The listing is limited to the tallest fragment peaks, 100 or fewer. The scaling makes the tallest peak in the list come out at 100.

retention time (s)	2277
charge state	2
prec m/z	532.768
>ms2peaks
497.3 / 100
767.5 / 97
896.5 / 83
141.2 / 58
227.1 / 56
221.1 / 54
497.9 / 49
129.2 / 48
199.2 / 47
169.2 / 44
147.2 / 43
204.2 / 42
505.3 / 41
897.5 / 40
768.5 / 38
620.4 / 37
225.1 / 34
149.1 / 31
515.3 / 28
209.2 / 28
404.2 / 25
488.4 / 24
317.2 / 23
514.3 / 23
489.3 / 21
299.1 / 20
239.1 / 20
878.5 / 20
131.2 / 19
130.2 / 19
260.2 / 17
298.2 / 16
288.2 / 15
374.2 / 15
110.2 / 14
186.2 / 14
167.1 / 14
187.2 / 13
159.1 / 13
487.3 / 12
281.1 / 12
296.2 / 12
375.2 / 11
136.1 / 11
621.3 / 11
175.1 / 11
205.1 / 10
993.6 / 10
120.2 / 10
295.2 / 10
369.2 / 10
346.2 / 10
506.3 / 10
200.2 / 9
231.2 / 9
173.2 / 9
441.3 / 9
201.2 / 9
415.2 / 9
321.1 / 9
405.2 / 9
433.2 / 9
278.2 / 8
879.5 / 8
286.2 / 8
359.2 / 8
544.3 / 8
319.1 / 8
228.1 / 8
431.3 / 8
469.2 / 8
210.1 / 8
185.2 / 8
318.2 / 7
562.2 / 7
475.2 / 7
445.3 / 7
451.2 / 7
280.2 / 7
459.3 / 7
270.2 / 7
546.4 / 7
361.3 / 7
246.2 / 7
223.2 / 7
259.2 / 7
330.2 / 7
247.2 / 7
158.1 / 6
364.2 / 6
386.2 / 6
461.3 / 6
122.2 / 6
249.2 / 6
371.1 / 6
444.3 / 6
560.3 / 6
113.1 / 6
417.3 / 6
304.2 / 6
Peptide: APEFDTSLGK (99%)
Formula: C47H73N11O17
Theoretical neutral mass: 1063.5186 Da
Bond coverage: 9 of 9
Observed mass: 1063.521 Da
Matched peaks:
120.2: Imm-F
129.2: y1-18
141.2: a2
147.2: y1
169.2: b2
186.2: y2-18
204.2: y2
270.2: a3
280.2: b3-18
298.2: b3
317.2: y3
386.2: y4-18
404.2: y4
405.2: y4 13C
417.3: a4
445.3: b4
497.3: y9(2+)
505.3: y5
506.3: y5 13C
560.3: b5
620.4: y6
621.3: y6 13C
767.5: y7
768.5: y7 13C
878.5: y8-18
879.5: y8-18 13C
896.5: y8
897.5: y8 13C
993.6: y9

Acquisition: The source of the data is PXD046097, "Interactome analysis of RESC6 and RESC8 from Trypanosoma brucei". The sample was obtained from Trypanosoma brucei. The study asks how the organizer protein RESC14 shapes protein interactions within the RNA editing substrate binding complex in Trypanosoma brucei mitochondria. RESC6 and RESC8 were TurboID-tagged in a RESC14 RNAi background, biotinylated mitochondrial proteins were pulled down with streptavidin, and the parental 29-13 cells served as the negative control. Biotin labelling (100 µM, 20 min), mitochondrial isolation, streptavidin bead pulldown, SDS-aided on-bead precipitation and trypsin digestion; nano-LC on a 65 cm CSH C18 column, Orbitrap Fusion Lumos, DDA with HCD and ion trap MS2. Experimental condition: strain: procyclic form 29-13; material: mitochondrial extract; extract: streptavidin pulldown of biotinylated proteins; genotype: RESC8-TurboID, RESC14 RNAi. Peptides were generated by digestion with trypsin. The instrument was Orbitrap Fusion Lumos, and the fragmentation method was HCD. MS2 resolution: low (0.5 m/z tolerance).